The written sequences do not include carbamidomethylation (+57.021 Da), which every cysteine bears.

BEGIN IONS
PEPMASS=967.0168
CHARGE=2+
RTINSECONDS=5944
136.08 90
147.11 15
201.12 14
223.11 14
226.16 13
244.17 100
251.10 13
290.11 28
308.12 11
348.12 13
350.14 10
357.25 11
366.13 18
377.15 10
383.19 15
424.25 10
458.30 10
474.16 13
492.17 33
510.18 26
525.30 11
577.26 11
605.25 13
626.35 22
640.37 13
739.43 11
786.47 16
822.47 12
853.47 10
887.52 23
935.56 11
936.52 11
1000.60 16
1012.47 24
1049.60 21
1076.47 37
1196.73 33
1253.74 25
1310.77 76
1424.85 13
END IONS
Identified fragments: 147.11 is y1 +K; 244.17 is y2 +P; 357.25 is y3 +I; 458.30 is y4 +T; 786.47 is y7 +TQV; 887.52 is y8 +T; 1000.60 is y9 +I; 1196.73 is y11 +PV; 1253.74 is y12 +G; 1310.77 is y13 +G; 308.12 is b3 +GSY; 510.18 is b5 +SD; 226.16 is y2-H2O; 290.11 is b3-H2O; 377.15 is b4-H2O; 492.17 is b5-H2O; 605.25 is b6-H2O; 201.12 is int VT; 223.11 is int SY-CO; 251.10 is int SY; 348.12 is int YSD-H2O; 366.13 is int YSD; 640.37 is int PVITTQ; 136.08 is immonium Y
Candidate: GSYSDIGGPVITTQVTIPK
Certainty: 99%
Runners-up: nothing close
Modified residues: none | Formula: C86H141N21O29 | Calculated mass: 1932.0204 Da | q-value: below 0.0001 | Protein: Heterogeneous nuclear ribonucleoprotein K (hnrpkl, A0A8P4G2A4) | Taxon: Dicentrarchus labrax

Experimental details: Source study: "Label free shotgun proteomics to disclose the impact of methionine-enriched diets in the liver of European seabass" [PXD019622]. Sample: Dicentrarchus labrax. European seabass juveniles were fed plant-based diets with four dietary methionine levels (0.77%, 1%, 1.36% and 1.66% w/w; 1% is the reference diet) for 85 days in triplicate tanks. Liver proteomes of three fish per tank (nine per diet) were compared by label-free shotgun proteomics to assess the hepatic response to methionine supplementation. Recorded for this sample: material: liver; time: 85 days of feeding. Protease for the digest: trypsin. Note that the instrument was Q Exactive.